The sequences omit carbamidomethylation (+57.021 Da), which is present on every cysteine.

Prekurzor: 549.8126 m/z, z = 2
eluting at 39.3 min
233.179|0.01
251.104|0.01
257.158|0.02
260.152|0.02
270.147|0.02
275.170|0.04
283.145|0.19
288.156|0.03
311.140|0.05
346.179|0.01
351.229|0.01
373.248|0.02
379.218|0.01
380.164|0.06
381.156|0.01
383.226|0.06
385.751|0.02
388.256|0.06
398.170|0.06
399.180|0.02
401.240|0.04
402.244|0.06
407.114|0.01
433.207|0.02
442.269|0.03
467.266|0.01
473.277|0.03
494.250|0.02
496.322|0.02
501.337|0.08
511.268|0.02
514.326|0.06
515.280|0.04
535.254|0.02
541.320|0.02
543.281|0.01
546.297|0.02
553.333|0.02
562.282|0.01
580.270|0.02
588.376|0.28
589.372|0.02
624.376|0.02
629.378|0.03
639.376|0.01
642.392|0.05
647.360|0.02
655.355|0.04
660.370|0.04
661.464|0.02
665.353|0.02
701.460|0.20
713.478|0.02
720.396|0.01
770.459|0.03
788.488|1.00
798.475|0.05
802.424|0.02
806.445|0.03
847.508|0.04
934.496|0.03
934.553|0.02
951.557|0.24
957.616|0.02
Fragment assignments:
275.170	y2+
388.256	y3+
501.337	y4+
588.376	y5+
701.460	y6+
351.229	y6++
788.488	y7+
951.557	y8+
311.140	b2+
398.170	b3+
467.266	y8-H2O++
380.164	b3-H2O+
580.270	b5-H2O+
806.445	b7-H2O+
934.496	b8-H2O+
283.145	a2+
251.104	int. YS
270.147	int. SIS-H2O
288.156	int. SIS
401.240	int. SISL
442.269	int. SLIQ
Best candidate: FYSISLIQK
Confidence: 99%
Modifications: none | Formula: C53H83N11O14 | Theoretical neutral mass: 1097.6121 Da | Explained intensity: 70% | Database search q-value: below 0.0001 | Protein: Carboxypeptidase-like regulatory domain-containing protein (Fjoh_0576, A5FMF7) | Position in protein: 85-93 | Precursor neutral mass: 1097.611 Da

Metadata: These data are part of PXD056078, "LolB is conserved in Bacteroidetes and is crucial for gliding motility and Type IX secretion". Sample origin: Flavobacterium johnsoniae. Enzymatic digestion was performed using trypsin. Instrument = timsTOF Pro.